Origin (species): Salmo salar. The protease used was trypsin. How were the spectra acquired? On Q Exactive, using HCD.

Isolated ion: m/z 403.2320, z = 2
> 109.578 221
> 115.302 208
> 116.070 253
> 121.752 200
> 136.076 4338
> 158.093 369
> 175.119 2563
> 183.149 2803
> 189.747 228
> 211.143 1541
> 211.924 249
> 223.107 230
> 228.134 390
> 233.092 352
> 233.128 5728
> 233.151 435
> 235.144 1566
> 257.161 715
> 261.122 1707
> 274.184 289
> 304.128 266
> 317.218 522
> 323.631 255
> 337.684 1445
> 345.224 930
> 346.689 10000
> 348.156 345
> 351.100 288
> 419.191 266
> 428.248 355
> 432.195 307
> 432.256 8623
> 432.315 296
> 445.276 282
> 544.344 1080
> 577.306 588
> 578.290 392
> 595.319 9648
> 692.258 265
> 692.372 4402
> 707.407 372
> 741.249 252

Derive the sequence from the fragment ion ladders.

The precursor m/z of 403.2320 at charge 2+ translates to a neutral mass of 804.449 Da.

y ladder as read from the C-terminus, with water plus a proton (19.018) as the base:
y1 175.119: +156.101 = R
y2 274.184: +99.065 = V
y3 345.224: +71.040 = A
y4 432.256: +87.032 = S
y5 595.319: +163.063 = Y
y6 692.372: +97.053 = P
Taking the last y ion from MH+ leaves 113.08 = L/I

It matches LPYSAVR, which is 804.449 Da by calculation. Caveat: nothing in these steps tells L from I.

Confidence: 99%
Marked peaks: 136.076 is immonium Y, 158.093 is y1-NH3, 175.119 is y1, 183.149 is a2, 211.143 is b2, 233.128 is internal PY-CO, 257.161 is y2-NH3, 261.122 is internal PY, 274.184 is y2, 337.684 is y6-H2O 2+, 345.224 is y3, 346.689 is y6 2+, 348.156 is internal PYS, 419.191 is internal PYSA, 432.256 is y4, 577.306 is y5-H2O, 578.290 is y5-NH3, 595.319 is y5, 692.372 is y6